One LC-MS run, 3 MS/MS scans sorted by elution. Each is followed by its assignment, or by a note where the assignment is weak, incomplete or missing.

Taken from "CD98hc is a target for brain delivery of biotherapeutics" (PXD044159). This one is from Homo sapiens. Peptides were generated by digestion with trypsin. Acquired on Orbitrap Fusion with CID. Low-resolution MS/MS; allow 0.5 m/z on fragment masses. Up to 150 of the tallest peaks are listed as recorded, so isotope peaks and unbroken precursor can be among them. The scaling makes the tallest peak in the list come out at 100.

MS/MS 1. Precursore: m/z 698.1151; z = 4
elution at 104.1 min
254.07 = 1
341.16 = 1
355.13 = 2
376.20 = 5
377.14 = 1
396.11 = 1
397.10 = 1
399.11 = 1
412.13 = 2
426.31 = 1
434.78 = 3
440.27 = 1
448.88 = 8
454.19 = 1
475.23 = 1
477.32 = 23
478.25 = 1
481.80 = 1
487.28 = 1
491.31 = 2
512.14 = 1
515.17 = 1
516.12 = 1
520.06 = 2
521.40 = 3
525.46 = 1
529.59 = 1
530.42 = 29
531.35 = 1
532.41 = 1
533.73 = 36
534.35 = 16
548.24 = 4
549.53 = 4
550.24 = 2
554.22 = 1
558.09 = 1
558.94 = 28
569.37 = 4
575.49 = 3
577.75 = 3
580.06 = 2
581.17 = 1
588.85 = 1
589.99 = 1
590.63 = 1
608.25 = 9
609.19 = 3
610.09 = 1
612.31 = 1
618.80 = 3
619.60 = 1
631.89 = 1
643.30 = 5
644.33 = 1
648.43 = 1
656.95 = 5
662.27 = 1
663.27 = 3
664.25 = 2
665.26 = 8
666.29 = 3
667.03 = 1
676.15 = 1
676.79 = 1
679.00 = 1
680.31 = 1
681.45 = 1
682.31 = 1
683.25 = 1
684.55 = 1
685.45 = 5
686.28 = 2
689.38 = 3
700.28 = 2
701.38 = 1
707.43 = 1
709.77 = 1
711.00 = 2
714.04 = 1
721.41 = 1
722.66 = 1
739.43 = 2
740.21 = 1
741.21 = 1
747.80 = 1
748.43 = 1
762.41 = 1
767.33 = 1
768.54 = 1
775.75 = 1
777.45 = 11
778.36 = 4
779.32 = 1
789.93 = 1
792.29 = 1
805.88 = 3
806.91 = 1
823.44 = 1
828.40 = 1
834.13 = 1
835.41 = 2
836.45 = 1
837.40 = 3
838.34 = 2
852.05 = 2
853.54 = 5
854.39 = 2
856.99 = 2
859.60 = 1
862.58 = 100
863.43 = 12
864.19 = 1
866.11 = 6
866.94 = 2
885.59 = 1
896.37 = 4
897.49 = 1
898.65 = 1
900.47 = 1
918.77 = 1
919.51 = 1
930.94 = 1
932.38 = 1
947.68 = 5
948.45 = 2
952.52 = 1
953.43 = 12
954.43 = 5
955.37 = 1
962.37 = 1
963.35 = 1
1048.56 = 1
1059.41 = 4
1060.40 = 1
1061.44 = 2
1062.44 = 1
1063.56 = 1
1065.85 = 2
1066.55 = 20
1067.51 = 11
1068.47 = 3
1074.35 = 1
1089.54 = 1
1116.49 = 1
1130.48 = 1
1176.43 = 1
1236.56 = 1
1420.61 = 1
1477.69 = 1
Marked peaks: y1 (376.20), y1 M+1 (377.14), b7++ (448.88), b8++ (477.32), y2 (491.31), y8++ (530.42), b9++ (533.73), y3 (548.24), y9++ (558.94), y10++ (608.25), b4 (643.30), b4 M+1 (644.33), y11++ (656.95), y4 (663.27), y12++ (685.45), b13++ (711.00), y14++ (777.45), y15++ (805.88), b16++ (837.40), y16-H2O++ (853.54), y16++ (862.58), b17++ (866.11), b7 (896.37), b7 M+1 (897.49), y18++ (947.68), b8 (953.43), b8 M+1 (954.43), y8 (1059.41), y8 M+1 (1060.40), b9 (1066.55), b9 M+1 (1067.51)
Potential peptides: {"(+229.16)-DGLQGPVGLP(+15.99)GP(+15.99)AGPVGPP(+15.99)GEDGDK(+229.16)": "moderate"}

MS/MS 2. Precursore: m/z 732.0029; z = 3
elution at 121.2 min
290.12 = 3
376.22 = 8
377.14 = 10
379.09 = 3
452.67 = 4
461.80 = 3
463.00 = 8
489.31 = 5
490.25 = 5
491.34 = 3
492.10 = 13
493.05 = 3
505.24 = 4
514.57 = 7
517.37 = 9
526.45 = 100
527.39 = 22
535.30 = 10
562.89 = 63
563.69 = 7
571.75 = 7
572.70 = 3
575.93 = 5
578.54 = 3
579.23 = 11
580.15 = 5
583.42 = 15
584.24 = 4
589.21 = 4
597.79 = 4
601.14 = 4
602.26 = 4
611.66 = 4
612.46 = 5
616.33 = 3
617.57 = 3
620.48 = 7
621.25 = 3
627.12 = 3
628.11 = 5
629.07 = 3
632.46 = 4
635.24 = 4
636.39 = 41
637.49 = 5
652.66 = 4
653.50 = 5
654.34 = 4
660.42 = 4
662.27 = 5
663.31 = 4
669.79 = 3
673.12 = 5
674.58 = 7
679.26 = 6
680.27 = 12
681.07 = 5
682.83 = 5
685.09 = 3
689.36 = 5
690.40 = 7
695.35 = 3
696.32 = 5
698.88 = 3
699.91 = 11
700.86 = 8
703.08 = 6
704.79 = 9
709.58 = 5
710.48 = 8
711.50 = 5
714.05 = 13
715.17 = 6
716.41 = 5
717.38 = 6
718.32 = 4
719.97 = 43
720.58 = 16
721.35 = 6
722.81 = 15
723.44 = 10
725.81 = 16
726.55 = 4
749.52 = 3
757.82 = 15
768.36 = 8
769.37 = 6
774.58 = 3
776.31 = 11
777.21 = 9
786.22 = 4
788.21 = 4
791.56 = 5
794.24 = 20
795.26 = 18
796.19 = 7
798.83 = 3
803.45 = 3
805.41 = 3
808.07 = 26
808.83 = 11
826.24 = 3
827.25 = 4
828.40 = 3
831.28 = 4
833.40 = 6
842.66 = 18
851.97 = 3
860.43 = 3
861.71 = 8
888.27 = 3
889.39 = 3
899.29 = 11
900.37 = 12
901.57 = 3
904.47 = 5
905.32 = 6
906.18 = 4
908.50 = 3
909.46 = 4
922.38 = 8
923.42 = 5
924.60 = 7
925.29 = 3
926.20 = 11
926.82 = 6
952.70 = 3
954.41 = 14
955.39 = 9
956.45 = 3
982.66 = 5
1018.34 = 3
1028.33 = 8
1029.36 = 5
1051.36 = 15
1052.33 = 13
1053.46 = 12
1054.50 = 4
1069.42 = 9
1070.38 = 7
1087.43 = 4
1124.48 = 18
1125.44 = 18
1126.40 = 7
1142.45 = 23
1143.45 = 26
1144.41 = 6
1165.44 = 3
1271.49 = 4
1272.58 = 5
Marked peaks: y2 (290.12), y3 (377.14), y4 (492.10), y4 M+1 (493.05), y9++ (535.30), b8++ (562.89), y5 (579.23), y5 M+1 (580.15), b9++ (636.39), y6 (680.27), y6 M+1 (681.07), y12++ (699.91), prec-H2O+++ (725.81), b11++ (757.82), y7-H2O (776.31), y7 (794.24), b12++ (808.07), y8 (922.38), y8 M+1 (923.42), y9-H2O (1051.36), y9-H2O M+1 (1052.33), y9 (1069.42), y9 M+1 (1070.38), b8 (1124.48), b9 (1271.49)
Potential peptides: {"(+229.16)-ALSMYEEAFQNTSDSDR as its M+1 isotope": "high"}

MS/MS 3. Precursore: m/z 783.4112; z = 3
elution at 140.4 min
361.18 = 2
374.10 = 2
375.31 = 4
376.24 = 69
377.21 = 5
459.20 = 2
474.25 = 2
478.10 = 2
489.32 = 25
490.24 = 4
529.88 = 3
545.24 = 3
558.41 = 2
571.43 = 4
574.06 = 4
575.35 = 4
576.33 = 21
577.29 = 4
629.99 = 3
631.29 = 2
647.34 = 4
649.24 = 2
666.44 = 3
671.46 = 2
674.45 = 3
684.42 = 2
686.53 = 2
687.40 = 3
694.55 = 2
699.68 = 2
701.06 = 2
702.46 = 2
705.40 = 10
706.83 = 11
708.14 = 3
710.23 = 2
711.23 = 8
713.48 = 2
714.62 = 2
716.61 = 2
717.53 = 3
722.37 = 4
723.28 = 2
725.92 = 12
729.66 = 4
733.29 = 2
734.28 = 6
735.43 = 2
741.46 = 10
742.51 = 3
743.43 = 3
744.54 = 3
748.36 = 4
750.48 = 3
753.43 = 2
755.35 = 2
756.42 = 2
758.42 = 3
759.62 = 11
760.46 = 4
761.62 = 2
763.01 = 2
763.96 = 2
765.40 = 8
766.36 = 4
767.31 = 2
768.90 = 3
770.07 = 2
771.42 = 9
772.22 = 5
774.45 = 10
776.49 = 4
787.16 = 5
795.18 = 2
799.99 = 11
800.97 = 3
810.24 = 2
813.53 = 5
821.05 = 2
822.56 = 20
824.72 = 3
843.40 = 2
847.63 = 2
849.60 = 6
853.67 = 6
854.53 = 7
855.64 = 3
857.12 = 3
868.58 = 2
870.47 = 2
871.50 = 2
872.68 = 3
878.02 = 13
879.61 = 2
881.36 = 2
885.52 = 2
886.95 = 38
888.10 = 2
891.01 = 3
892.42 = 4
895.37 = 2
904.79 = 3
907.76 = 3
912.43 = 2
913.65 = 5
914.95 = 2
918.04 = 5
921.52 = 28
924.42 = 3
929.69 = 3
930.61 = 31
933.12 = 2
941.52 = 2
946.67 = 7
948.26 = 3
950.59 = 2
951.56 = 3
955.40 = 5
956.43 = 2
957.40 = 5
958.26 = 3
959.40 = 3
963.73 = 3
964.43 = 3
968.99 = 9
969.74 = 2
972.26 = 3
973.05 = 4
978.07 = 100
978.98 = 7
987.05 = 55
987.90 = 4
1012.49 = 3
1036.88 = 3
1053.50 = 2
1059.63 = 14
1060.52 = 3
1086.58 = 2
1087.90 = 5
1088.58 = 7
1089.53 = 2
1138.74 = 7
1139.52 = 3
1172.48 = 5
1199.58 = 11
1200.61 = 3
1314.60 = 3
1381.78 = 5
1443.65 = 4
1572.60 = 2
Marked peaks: y1 (376.24), y1 M+1 (377.21), y2 (489.32), y2 M+1 (490.24), y3 (576.33), y3 M+1 (577.29), b6-H2O (631.29), y4 (705.40), y5-H2O (758.42), y5 (776.49), b16++ (822.56), b17-H2O++ (878.02), b17++ (886.95), b9 (892.42), b18-H2O++ (921.52), b18++ (930.61), b19-H2O++ (978.07), b19++ (987.05), b11 (1086.58), b12 (1199.58), b12 M+1 (1200.61), b13 (1314.60), b14 (1443.65)
Potential peptides: {"SLAYLTAATHGLDEEAESLK(+229.16)": "very high"}